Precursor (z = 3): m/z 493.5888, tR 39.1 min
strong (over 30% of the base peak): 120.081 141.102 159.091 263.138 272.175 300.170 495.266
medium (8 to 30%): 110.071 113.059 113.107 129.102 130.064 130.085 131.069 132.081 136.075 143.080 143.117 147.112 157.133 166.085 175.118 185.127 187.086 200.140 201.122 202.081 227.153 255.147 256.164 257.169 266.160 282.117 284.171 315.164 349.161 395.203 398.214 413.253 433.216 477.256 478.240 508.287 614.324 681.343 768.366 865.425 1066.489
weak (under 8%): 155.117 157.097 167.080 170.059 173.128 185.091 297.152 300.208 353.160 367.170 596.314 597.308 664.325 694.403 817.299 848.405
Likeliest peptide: IWISNPSWPNHK - 0.99
Mods: none
Molecular formula: C70H99N19O17
Calculated monoisotopic mass: 1477.7466 Da
Precursor error: -1.4 ppm
Share of listed intensity explained: 59%
Bond coverage: 9 of 11
Neutral mass: 1477.745 Da
Order not fixed by the main ion series: I1-W2, S4-N5
Explained peaks: 110.071 (immonium H), 129.102 (y1-18), 130.085 (y1-17), 147.112 (y1), 157.097 (internal PS-28), 159.091 (immonium W), 167.080 (internal PS-18), 173.128 (internal IS-28), 185.091 (internal PS), 201.122 (internal IS), 202.081 (internal SN), 266.160 (y2-18), 272.175 (a2), 284.171 (y2), 297.152 (internal ISN-18), 300.170 (b2), 315.164 (internal ISN), 349.161 (internal PNH), 398.214 (y3), 413.253 (b3), 433.216 (y7^2), 477.256 (y4-18), 478.240 (y4-17), 495.266 (y4), 596.314 (b5-18), 597.308 (b5-17), 614.324 (b5), 664.325 (y5-17), 681.343 (y5), 768.366 (y6), 848.405 (y7-17), 865.425 (y7), 1066.489 (y9)

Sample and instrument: The protease here was trypsin. Note that the instrument was Q Exactive HF-X.